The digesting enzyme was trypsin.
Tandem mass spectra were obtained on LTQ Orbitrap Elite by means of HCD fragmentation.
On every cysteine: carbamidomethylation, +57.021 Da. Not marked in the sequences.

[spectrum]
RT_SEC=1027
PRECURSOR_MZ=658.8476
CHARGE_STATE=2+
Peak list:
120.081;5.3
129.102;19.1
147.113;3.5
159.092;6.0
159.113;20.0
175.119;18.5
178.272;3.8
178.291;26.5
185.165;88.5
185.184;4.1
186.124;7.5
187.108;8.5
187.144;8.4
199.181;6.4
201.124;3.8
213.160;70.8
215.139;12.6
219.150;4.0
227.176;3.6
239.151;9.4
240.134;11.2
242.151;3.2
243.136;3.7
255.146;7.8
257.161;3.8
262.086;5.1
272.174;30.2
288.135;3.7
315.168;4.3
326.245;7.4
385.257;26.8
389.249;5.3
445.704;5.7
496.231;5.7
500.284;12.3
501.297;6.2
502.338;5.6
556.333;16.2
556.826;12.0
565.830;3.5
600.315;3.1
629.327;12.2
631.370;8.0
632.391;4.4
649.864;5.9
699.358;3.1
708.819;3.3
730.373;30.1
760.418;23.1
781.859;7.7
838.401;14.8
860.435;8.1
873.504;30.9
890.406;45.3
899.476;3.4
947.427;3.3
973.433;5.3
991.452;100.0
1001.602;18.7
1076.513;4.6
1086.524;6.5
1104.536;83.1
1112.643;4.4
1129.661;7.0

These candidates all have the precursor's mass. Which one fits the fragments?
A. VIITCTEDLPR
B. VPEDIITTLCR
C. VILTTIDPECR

Candidate A. Tally of matched b and y ions: 14 for A, 1 for B and 8 for C.

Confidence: 0.99
Fragment assignments: 175.12: y1, 272.17: y2, 385.26: y3, 500.28: y4, 629.33: y5, 315.17: y5++, 730.37: y6, 890.41: y7, 445.70: y7++, 991.45: y8, 496.23: y8++, 1104.54: y9, 213.16: b2, 326.25: b3, 255.15: y2-NH3, 1086.52: y9-H2O, 600.32: y10-H2O++, 185.17: a2, 187.14: internal-IT-CO, 199.18: internal-II-CO, 215.14: internal-IT, 227.18: internal-II, 262.09: internal-TC